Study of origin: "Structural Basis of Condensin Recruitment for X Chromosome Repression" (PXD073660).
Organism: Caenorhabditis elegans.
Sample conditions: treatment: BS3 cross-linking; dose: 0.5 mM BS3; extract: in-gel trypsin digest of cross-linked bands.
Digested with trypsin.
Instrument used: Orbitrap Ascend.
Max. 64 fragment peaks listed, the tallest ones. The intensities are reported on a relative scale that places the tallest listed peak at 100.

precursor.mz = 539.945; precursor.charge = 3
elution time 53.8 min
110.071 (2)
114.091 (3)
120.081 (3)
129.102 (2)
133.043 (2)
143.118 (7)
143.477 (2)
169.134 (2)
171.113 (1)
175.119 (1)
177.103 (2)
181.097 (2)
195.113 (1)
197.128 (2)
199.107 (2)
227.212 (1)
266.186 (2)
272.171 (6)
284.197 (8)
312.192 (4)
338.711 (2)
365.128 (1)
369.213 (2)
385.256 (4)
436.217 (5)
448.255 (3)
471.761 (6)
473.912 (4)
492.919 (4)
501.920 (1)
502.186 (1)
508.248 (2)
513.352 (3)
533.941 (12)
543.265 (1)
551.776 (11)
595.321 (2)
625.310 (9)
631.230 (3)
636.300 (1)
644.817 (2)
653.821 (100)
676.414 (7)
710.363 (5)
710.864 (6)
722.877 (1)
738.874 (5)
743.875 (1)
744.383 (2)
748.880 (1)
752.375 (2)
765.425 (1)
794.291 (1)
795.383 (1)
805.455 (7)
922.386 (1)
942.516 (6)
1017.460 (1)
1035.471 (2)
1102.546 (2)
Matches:
#1 (fo)-IGIGFC(cam)HEYKLPR 85%
Elemental formula: C74H112N20O19S
Share of listed intensity explained: 83%
Bond coverage: 12 of 12
Protein match: Chromosome condensation protein dpy-27 (dpy-27, P48996)
Location: 662-674
Taxon: Caenorhabditis elegans
Assigned peaks:
y1: 175.119
y2: 272.171
y3: 385.256
y4: 513.352
y5: 676.414
y5²⁺: 338.711
y6: 805.455
y7: 942.516
y7²⁺: 471.761
y8: 1102.546
y8²⁺: 551.776
y9²⁺: 625.310
y10²⁺: 653.821
y10³⁺: 436.217
y11²⁺: 710.363
y11³⁺: 473.912
y12²⁺: 738.874
y12³⁺: 492.919
b2: 199.107
b3: 312.192
b4: 369.213
y8-NH3²⁺: 543.265
y10-H2O²⁺: 644.817
b2-H2O: 181.097
a1: 114.091
a2: 171.113
a3: 284.197
p-H2O³⁺: 533.941
int. GFC(cam): 365.128
int. GFC(cam)H: 502.186
immonium H: 110.071
immonium F: 120.081
immonium C(cam): 133.043
y11²⁺ isotope: 710.864